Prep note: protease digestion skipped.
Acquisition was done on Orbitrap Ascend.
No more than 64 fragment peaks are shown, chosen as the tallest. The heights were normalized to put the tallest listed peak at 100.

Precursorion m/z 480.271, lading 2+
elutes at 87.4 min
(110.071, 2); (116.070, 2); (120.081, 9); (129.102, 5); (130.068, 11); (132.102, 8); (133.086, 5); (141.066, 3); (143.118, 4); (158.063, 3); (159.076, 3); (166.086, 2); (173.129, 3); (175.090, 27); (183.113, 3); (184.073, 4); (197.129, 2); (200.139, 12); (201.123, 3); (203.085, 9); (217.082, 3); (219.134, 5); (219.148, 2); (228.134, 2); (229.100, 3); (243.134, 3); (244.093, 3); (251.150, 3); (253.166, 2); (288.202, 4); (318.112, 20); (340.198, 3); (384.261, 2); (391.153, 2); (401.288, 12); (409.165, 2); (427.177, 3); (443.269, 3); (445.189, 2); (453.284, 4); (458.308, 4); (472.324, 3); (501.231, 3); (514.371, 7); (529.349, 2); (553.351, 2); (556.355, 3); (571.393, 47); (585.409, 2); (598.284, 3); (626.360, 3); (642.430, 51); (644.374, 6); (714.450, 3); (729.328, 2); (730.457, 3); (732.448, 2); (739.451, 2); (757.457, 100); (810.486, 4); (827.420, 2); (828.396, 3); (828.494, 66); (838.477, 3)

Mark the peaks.
757.457 → y7
828.494 → y8
642.430 → y6
571.393 → y5
175.090 → a2
318.112 → b3
401.288 → y3
203.085 → b2
132.102 → y1
514.371 → y4
810.486 → y8-H2O
288.202 → y2
244.093 → int(DAG)
739.451 → y7-H2O
384.261 → y3-NH3

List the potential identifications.
- MADAGILRL (confidence 99%)

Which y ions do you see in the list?
y1, y2, y3, y4, y5, y6, y7 and y8.

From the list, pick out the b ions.
b2 and b3.